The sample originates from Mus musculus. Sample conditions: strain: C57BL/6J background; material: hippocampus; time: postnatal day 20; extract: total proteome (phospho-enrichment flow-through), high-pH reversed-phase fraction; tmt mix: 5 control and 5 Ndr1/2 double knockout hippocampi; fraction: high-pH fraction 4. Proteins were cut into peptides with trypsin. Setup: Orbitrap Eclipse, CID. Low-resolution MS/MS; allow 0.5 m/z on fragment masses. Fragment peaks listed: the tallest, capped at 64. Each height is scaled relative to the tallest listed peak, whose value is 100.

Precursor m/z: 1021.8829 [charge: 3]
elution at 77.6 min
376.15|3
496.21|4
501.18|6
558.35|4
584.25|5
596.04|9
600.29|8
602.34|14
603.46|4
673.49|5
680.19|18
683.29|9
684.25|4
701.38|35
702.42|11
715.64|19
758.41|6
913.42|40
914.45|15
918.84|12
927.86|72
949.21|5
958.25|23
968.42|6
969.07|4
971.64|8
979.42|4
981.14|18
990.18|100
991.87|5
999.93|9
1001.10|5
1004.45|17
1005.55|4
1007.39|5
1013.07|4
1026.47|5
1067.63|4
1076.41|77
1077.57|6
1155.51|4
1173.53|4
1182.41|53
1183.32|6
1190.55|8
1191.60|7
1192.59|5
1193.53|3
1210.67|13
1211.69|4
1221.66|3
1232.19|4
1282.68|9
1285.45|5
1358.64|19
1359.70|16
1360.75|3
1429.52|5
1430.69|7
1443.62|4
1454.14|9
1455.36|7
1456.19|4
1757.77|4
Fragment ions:
376.15: y1
1190.55: y9
596.04: y9++
1358.64: y11
715.64: y12++
927.86: y16++
1076.41: y19++
1182.41: y21++
1282.68: y23++
501.18: b3
602.34: b4
701.38: b5
913.42: b7
1026.47: b8
1210.67: b10
1004.45: y7-H2O
584.25: b4-H2O
683.29: b5-H2O
680.19: y18+++ or y11++
603.46: b4 13C
684.25: b5-H2O 13C
914.45: b7 13C
1191.60: y9 13C
1211.69: b10 13C
1359.70: y11 13C
Call: [+229.1629]-AAETVPDLPSPPTEAPAPASNTSTRK[+229.1629]
Match confidence: high
Runners-up: none found
Chemical formula: C127[13C]8H221N33[15N]2O45; Mass error: -0.7 ppm; Bond coverage: 10 of 25; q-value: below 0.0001; Protein match: TOM1-like protein 2 (Tom1l2, Q5SRX1); Location: 470-495; Order taken from the database: A1-E3, P6-D7, P9-S10, P11-E14, P16-A17, P18-R25